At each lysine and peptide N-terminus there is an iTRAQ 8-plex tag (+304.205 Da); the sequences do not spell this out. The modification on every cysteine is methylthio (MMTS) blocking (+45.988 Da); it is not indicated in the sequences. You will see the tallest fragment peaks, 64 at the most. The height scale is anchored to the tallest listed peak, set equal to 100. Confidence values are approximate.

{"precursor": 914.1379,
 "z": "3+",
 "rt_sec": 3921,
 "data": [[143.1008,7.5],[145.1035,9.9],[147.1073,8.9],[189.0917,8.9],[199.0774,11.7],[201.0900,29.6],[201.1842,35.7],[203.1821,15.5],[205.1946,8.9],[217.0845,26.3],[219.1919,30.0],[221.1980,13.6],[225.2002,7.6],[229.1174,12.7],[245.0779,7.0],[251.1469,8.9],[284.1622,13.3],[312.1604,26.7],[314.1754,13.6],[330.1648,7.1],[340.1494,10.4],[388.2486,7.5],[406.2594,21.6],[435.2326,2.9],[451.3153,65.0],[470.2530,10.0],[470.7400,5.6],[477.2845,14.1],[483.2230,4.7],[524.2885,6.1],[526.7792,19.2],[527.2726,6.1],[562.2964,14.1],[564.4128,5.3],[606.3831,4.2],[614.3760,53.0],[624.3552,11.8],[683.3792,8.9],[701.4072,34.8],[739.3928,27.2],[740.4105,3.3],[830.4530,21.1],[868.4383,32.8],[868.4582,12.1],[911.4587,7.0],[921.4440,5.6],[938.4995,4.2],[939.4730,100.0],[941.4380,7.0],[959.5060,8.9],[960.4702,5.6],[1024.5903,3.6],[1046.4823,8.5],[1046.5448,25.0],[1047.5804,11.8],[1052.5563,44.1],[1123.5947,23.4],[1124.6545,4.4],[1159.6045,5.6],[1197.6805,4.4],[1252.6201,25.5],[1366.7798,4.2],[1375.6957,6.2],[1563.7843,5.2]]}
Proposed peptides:
  TAFDEAIAELDTLSEESYK (99%)
PTMs: only the fixed ones | Molecular formula: C107[13C]14H190N26[15N]2O43 | Precursor mass error: -1.2 ppm | Bonds covered: 16 of 18 | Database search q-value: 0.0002 | Protein match: 14-3-3 protein zeta/delta (YWHAZ, P63104) | Location: 194-212
Annotation: 229.12 -> internal LD; 245.08 -> internal DE; 330.16 -> internal LDT; 406.26 -> b1; 451.32 -> y1; 614.38 -> y2; 624.36 -> b3; 701.41 -> y3; 739.39 -> b4; 830.45 -> y4; 868.44 -> b5; 921.44 -> b6-H2O; 939.47 -> b6; 959.51 -> y5; 1046.54 -> y6; 1052.56 -> b7; 1123.59 -> b8; 1159.60 -> y7; 1252.62 -> b9; 1375.70 -> y9; 1563.78 -> b12-H2O

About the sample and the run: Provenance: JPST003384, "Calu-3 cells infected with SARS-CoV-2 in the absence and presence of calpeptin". Species sampled: Homo sapiens. Experimental condition: strain: Calu-3; material: cells. Protease for the digest: trypsin. Mass spectrometer: TripleTOF 5600.